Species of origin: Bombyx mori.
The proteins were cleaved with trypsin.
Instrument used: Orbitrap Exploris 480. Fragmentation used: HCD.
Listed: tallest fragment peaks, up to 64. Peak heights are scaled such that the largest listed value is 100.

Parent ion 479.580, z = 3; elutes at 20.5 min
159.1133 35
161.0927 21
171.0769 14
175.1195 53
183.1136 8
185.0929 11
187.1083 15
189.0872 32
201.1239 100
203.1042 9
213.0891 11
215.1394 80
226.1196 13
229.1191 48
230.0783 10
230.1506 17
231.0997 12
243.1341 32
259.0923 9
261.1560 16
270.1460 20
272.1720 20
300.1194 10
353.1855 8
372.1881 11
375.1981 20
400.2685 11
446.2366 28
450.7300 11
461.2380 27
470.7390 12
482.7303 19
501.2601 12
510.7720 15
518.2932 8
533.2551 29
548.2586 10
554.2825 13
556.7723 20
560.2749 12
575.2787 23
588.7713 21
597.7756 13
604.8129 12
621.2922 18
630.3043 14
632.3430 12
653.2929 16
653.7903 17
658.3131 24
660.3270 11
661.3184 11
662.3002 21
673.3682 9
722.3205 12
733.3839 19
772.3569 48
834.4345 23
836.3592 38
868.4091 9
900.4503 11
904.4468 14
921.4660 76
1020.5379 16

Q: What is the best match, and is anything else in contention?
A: VETSVSTTNKENK
Confidence in the match: high

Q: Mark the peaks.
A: 261.1560 y2 | 518.2932 y4 | 632.3430 y5 | 733.3839 y6 | 834.4345 y7 | 921.4660 y8 | 461.2380 y8²⁺ | 1020.5379 y9 | 510.7720 y9²⁺ | 554.2825 y10²⁺ | 604.8129 y11²⁺ | 229.1191 b2 | 372.1881 y3-H2O | 904.4468 y8-NH3 | 660.3270 y12-H2O²⁺ | 201.1239 a2
Likely co-fragmented peptide: LEETKNM(ox)EAAER/3 at m/z 479.56, with 175.1195 y1 | 243.1341 b2 | 375.1981 y3 | 446.2366 y4 | 575.2787 y5 | 722.3205 y6 | 836.3592 y7